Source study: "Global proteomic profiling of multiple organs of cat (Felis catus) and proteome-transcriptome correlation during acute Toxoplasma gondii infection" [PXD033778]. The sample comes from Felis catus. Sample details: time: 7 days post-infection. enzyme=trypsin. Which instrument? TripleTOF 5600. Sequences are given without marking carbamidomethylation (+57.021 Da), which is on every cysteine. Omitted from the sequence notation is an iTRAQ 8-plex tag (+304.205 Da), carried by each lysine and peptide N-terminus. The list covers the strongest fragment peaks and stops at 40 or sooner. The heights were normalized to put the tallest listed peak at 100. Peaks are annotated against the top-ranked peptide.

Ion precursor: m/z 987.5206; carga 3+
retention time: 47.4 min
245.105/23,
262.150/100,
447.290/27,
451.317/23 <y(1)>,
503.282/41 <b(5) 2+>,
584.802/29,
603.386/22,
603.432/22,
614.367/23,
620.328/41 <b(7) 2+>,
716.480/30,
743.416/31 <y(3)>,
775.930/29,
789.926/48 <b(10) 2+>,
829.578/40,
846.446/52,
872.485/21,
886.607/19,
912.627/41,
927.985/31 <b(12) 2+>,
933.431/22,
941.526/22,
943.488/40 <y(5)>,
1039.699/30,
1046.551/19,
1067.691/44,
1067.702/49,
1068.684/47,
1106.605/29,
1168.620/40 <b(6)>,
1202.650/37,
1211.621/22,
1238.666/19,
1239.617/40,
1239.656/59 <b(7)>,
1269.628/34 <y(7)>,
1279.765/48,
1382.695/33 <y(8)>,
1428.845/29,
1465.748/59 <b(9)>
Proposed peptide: RHPYFYAPELLYYAEEYK
Confidence: firm
Modified residues: only the fixed ones
Calculated mass: 2959.5370 Da
Precursor error: +1.0 ppm
Matched intensity: 34%
Bonds covered: 10 of 17
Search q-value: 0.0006
From protein: Albumin (ALB, P49064)
Residues: 169-186
Organism: Felis catus
Observed mass: 2959.540 Da
Residues the ladder does not order: R1-F5, P8-E9, A14-E15, E16-Y17